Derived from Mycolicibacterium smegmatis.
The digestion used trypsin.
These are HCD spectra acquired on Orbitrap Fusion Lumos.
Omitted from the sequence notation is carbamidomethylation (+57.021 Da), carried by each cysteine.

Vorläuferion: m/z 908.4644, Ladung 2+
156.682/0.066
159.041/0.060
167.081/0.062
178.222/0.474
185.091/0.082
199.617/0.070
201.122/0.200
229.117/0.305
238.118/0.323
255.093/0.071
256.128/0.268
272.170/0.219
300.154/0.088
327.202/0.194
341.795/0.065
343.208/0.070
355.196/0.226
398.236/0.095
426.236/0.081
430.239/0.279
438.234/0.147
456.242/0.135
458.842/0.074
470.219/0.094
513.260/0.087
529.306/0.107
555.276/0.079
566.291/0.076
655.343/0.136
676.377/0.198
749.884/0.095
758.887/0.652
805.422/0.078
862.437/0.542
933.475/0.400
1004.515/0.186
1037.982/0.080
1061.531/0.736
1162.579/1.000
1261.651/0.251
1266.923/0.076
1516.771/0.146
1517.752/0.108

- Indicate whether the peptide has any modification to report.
  Nope.

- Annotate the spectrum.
  y12	1162.579
y11	1061.531
y16 2+	758.887
y8	862.437
y9	933.475
internal APS-H2O	238.118
b2	229.117
y4	430.239
internal APS	256.128
y13	1261.651
internal PSAV	355.196
y2	272.170
a2	201.122
y6	676.377
y10	1004.515
y16	1516.771
internal PSAVT	456.242
y5	529.306
y16-H2O 2+	749.884
b3	300.154
internal PS	185.091
b6	555.276
y7	805.422
y3	343.208
internal PS-H2O	167.081

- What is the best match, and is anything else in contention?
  {"DLAPSAVTGAAGEFVSAPR": "high"}

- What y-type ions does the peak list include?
  y2, y3, y4, y5, y6, y7, y8, y9, y10, y11, y12, y13 and y16.